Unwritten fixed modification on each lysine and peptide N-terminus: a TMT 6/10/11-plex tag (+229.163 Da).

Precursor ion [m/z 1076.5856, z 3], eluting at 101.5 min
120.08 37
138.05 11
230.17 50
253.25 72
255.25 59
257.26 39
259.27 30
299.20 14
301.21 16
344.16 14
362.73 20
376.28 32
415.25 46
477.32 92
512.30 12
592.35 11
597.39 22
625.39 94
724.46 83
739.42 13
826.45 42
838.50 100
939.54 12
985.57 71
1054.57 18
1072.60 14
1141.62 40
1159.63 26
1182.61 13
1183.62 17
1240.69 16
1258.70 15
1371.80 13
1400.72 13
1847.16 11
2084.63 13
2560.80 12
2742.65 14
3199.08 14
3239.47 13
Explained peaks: y1 +K (376.28), y2 +T (477.32), y3 +D (592.35), y4 +F (739.42), y5 +S (826.45), y6 +I (939.54), y7 +D (1054.57), y9 +GA (1182.61), y11 +AF (1400.72), b1 +A (301.21), b2 +N (415.25), b3 +P (512.30), b4 +I (625.39), b5 +V (724.46), b6 +N (838.50), b7 +F (985.57), b8 +S (1072.60), b9 +S (1159.63), b10 +V (1258.70), b9-H2O (1141.62), b10-H2O (1240.69), a4 (597.39), GTNA internal (344.16), imm. F (120.08), tag ion (230.17), y9 13C (1183.62)
Peptide: ANPIVNFSSVIGTNALAFGADISFDTK (near certain, 99%)
Mods: only the fixed ones
Formula: C141[13C]8H233N33[15N]2O44
Calculated monoisotopic mass: 3226.7280 Da
Precursor mass error: +2.2 ppm
Cleavages seen: 19 of 26
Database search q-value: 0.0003

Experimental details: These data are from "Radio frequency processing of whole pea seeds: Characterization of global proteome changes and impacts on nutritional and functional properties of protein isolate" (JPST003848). Organism: Lathyrus oleraceus subsp. oleraceus. Sample details: material: seed protein isolate. Digestion protease: trypsin. Instrument | Q Exactive.